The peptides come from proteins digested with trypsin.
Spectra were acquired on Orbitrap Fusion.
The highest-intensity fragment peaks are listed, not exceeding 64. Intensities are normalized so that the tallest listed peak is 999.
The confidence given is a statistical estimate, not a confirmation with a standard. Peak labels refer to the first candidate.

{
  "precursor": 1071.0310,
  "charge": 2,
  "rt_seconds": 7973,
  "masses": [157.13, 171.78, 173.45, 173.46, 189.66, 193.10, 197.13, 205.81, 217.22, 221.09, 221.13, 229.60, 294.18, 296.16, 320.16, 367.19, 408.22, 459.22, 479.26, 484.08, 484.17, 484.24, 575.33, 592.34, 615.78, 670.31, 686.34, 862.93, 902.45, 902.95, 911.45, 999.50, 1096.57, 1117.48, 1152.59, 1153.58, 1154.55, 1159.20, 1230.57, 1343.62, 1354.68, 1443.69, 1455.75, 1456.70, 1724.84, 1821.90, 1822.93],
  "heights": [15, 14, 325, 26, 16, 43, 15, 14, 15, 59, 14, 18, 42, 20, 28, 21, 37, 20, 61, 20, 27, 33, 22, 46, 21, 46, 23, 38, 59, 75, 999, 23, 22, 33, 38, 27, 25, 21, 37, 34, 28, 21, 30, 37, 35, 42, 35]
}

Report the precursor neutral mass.
2140.047 Da, found by subtracting 1.00728 from the m/z and multiplying the difference by 2.

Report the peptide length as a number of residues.
Peptide length = 20 residues.

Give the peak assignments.
193.10: a(2)
197.13: int. VP
221.09: b(2)
294.18: y(2)
296.16: int. PPT
320.16: b(3)
367.19: int. PPTA
408.22: y(3)
479.26: y(4)
592.34: y(5)
686.34: b(7)
862.93: y(16)(2+)
902.45: y(17)-H2O(2+)
902.95: y(17)-NH3(2+)
911.45: y(17)(2+)
1152.59: y(10)
1724.84: y(16)
1821.90: y(17)

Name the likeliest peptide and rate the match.
GYVPPTATSDGFNEIIANFK (prob. 99%)

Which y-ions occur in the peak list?
y2, y3, y4, y5, y10, y16 and y17.

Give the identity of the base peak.
Ion y(17)(2+) is the peak at m/z 911.45: the last 17 residues (PPTATSDGFNEIIANFK), charge 2+.

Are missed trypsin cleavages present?
None present.